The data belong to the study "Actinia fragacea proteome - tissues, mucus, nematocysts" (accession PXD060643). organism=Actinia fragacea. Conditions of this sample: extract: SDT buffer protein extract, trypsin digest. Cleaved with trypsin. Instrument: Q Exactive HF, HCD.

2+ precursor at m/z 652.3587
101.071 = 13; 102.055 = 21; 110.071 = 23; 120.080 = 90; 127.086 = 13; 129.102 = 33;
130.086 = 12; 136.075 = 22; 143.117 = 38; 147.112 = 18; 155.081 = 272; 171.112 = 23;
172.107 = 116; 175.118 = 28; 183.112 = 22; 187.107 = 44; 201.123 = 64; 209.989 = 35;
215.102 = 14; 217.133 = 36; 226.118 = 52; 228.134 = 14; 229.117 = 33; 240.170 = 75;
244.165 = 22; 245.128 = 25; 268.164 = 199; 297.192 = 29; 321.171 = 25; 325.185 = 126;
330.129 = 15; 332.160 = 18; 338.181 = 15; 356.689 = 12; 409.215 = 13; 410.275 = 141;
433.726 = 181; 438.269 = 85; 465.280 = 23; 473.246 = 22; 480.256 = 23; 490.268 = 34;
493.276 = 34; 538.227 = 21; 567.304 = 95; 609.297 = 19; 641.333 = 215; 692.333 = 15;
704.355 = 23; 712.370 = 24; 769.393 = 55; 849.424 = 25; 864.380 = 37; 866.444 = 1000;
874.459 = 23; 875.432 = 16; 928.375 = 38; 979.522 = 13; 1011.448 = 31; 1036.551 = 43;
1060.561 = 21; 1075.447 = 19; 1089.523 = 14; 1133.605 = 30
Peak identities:
175.118: y1
473.246: y5
641.333: y7
321.171: y7^2+
712.370: y8
356.689: y8^2+
769.393: y9
866.444: y10
433.726: y10^2+
979.522: y11
490.268: y11^2+
1036.551: y12
1133.605: y13
567.304: y13^2+
171.112: b2
268.164: b3
325.185: b4
438.269: b5
849.424: y10-NH3
143.117: a2
240.170: a3
297.192: a4
410.275: a5
127.086: int. PG-CO
155.081: int. PG
226.118: int. PGA
493.276: int. PGLPGA
Best hit: GLPGLPGAPAGPSGR
ID confidence: confident, 99%
Modified residues: none
Theoretical neutral mass: 1302.7044 Da
Share of listed intensity explained: 73%
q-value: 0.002
Cleavage: one end was not made by the enzyme
Order taken from the database: G1-L2, P9-A10, G11-G14